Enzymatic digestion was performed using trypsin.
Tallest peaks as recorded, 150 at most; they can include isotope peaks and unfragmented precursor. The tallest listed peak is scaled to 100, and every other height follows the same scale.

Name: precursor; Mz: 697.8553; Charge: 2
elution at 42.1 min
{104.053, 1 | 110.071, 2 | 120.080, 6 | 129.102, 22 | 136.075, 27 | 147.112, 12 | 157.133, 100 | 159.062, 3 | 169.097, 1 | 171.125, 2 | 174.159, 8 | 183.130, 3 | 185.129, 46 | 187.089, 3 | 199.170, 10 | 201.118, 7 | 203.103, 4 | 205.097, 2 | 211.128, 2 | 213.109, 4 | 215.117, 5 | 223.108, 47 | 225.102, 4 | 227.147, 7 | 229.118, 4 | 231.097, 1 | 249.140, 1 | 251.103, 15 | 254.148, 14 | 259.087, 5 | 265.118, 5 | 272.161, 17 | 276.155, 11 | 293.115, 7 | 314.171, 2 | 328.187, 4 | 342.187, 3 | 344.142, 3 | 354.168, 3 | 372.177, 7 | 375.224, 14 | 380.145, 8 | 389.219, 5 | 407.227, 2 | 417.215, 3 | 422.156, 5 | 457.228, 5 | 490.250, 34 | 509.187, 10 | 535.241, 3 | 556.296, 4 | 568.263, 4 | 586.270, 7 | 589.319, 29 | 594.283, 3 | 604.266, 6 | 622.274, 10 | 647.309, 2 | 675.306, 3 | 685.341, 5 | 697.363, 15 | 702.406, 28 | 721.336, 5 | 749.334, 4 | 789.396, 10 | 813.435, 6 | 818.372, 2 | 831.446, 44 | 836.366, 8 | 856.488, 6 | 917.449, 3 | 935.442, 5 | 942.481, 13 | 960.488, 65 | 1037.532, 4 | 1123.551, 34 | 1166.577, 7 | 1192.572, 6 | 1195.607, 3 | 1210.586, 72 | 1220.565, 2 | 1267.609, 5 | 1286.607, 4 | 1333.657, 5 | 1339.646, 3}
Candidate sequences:
1) ALSYEELVDVEK (0.99)
Theoretical neutral mass: 1393.6977 Da
Matched intensity: 77%
Bonds covered: 10 of 11
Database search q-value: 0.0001
Observed mass: 1393.696 Da
Residues whose order the peaks leave open: A1-L2
Peak labels: 129.102 = y1-H2O, 136.075 = imm Y, 147.112 = y1, 157.133 = a2, 185.129 = b2, 223.108 = internal-SY-CO, 229.118 = internal-VE, 251.103 = internal-SY, 254.148 = b3-H2O, 265.118 = internal-YE-CO, 272.161 = b3, 276.155 = y2, 293.115 = internal-YE, 314.171 = internal-VDV, 328.187 = internal-LVD, 344.142 = internal-DVE, 354.168 = internal-EEL-H2O, 372.177 = internal-EEL, 375.224 = y3, 380.145 = internal-SYE, 417.215 = b4-H2O, 422.156 = internal-YEE, 457.228 = internal-ELVD, 490.250 = y4, 509.187 = internal-SYEE, 535.241 = internal-YEEL, 589.319 = y5, 675.306 = b6-H2O, 702.406 = y6, 813.435 = y7-H2O, 831.446 = y7, 942.481 = y8-H2O, 960.488 = y8, 1123.551 = y9, 1192.572 = y10-H2O, 1210.586 = y10